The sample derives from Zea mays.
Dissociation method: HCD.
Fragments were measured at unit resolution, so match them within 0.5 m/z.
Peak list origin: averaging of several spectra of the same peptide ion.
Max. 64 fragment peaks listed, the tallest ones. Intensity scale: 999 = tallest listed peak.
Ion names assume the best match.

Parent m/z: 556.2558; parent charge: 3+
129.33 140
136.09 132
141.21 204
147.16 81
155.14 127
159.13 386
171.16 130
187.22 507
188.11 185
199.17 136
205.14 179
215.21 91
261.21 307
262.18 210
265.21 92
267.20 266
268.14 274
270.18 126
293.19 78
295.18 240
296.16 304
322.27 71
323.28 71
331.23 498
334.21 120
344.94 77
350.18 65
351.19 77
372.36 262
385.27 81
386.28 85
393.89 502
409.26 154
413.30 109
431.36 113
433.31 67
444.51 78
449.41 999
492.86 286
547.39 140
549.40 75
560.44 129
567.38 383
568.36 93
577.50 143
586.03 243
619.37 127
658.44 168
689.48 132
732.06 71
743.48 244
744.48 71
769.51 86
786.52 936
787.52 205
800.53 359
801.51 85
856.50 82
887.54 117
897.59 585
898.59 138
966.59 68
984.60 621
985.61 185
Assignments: immonium Y at 136.09 | y1 at 147.16 | immonium W at 159.13 | b2 at 205.14 | b3 at 334.21 | y6^2+ at 393.89 | y3-H2O at 413.30 | y3 at 431.36 | y7^2+ at 444.51 | y8^2+ at 492.86 | y4 at 560.44 | y9^2+ at 586.03 | y5 at 689.48 | y11^2+ at 732.06 | y6 at 786.52 | y6 13C at 787.52 | y7 at 887.54 | y8-H2O at 966.59 | y8 at 984.60 | y8 13C at 985.61
Proposed peptide: GM(ox)EYWPTPEEQRK
Certainty: 0.99
Molecular formula: C73H107N19O24S; Explained intensity: 35%